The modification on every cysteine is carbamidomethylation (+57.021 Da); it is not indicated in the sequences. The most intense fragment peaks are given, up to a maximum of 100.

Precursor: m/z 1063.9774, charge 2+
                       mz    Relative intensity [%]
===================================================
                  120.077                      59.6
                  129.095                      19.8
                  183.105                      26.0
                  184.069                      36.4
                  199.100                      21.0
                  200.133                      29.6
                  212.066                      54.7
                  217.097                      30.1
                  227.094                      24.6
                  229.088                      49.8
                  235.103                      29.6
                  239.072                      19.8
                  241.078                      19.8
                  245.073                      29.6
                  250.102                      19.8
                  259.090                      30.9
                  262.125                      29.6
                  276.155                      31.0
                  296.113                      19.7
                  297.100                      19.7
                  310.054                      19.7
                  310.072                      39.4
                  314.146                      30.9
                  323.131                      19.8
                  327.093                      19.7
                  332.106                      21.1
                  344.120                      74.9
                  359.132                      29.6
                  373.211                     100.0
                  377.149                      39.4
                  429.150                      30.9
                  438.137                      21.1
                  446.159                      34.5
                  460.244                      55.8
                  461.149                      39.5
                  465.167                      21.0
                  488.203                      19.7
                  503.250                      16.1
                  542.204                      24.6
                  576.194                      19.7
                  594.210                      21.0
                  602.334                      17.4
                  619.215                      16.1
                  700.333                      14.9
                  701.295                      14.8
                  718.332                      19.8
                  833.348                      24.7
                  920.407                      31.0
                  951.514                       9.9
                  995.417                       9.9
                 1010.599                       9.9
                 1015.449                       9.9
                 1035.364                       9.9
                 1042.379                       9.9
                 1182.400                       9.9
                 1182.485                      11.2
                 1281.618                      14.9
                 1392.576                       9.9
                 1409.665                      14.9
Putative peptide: NNDFNIQVFDSDEESPEK (prob. 0.99)
Elemental formula: C90H131N23O37
Calculated mass: 2125.9076 Da
Mass error: +15.3 ppm
Cleavages seen: 9 of 17
Observed mass: 2125.940 Da
Fragment annotation:
- 212.066: b2-NH3
- 229.088: b2
- 276.155: y2
- 327.093: b3-NH3
- 332.106: internal-SDE
- 344.120: b3
- 373.211: y3
- 377.149: internal-NDF
- 460.244: y4
- 461.149: internal-SDEE
- 465.167: internal-FDSD
- 700.333: b6-H2O
- 701.295: b6-NH3
- 718.332: b6
- 833.348: y7
- 920.407: y8
- 1182.485: y10
- 1392.576: b12-NH3

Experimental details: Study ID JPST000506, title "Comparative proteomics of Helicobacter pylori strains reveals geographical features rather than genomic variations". Sample conditions: organism: Helicobacter pylori. The proteins were cleaved with trypsin.